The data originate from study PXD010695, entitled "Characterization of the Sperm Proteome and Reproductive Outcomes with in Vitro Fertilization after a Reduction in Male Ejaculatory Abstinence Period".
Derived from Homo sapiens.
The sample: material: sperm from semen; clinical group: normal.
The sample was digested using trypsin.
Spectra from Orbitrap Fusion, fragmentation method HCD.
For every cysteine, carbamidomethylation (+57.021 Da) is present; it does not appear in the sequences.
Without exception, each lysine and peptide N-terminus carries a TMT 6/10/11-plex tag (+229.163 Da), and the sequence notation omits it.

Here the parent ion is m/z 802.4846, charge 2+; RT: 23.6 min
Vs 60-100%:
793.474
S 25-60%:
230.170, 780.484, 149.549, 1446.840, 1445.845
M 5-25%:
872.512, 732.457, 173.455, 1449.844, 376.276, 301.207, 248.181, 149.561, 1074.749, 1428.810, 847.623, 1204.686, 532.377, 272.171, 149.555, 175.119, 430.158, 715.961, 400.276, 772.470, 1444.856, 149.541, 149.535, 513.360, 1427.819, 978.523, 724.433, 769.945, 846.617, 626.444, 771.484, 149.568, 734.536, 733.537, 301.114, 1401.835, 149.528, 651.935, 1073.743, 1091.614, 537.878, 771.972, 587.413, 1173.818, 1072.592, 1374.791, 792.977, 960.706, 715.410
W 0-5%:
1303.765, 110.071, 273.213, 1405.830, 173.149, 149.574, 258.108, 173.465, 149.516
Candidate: AVLLMDAEKR - 99%
Formula: C65[13C]8H128N16[15N]2O19S
Error: +0.8 ppm
Share of listed intensity explained: 36%
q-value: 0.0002
From protein: E3 ubiquitin-protein ligase NEDD4-like (NEDD4L, Q96PU5)
Residues: 886-895
Taxon: Homo sapiens
Measured neutral mass: 1602.955 Da
Residues the ladder does not order: M5-D6, A7-E8
Annotation:
mz,ion
793.47,precursor-18^2
230.17,tag ion
872.51,b6
732.46,y4
301.21,b1
1204.69,y8
532.38,y2
175.12,y1
400.28,b2
513.36,b3
978.52,y6
626.44,b4
1091.61,y7
1072.59,b8
1303.77,y9
273.21,a1